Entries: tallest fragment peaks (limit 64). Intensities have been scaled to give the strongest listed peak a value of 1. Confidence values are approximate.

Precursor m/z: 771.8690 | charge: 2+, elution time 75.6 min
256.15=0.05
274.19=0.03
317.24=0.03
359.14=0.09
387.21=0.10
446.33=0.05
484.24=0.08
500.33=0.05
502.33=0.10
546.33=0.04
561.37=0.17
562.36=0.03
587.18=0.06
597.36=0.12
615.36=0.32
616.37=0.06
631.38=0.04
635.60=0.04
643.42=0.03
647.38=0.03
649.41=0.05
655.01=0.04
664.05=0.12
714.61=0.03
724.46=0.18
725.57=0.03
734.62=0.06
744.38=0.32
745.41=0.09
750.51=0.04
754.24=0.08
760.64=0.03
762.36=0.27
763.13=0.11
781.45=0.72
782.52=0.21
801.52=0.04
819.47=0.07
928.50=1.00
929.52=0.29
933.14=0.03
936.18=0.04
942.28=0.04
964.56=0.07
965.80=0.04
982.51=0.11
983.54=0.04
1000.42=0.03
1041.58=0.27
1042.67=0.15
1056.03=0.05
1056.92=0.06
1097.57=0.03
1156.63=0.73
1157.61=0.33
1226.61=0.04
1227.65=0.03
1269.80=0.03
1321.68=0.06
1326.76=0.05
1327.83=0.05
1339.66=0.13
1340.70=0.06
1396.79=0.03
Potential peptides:
* DTGIDLFGYDELGK, probability 0.99
Chemical formula: C69H103N15O25 | Theoretical neutral mass: 1541.7250 Da | Precursor mass error: -1.0 ppm | Bond coverage: 13 of 13 | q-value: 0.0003 | Measured neutral mass: 1541.723 Da
Peaks accounted for:
mz,ion
317.24,y3
446.33,y4
561.37,y5
724.46,y6
781.45,y7
928.50,y8
1041.58,y9
1156.63,y10
1269.80,y11
1326.76,y12
664.05,y12^2
714.61,y13^2
274.19,b3
387.21,b4
502.33,b5
615.36,b6
762.36,b7
819.47,b8
982.51,b9
1097.57,b10
1226.61,b11
1339.66,b12
1396.79,b13
256.15,b3-H2O
484.24,b5-H2O
597.36,b6-H2O
744.38,b7-H2O
801.52,b8-H2O
964.56,b9-H2O
1321.68,b12-H2O
359.14,a4
562.36,y5 13C
616.37,b6 13C
725.57,y6 13C
745.41,b7-H2O 13C
782.52,y7 13C
929.52,y8 13C
983.54,b9 13C
1042.67,y9 13C
1157.61,y10 13C
1227.65,b11 13C
1327.83,y12 13C
1340.70,b12 13C

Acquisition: Source species: Clostridioides difficile 050-P50-2011. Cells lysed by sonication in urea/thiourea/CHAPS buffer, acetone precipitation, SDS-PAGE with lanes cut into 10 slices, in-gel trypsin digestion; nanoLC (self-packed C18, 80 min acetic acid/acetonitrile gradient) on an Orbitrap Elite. The sample: material: cells (cytoplasmic proteome); genotype: wild type; treatment: low iron; dose: 0.2 µM iron; time: exponential growth phase; medium: Clostridium difficile minimal medium (CDMM). enzyme=trypsin. Recorded with CID fragmentation (instrument: LTQ Orbitrap Elite). Low-resolution MS/MS; allow 0.5 m/z on fragment masses.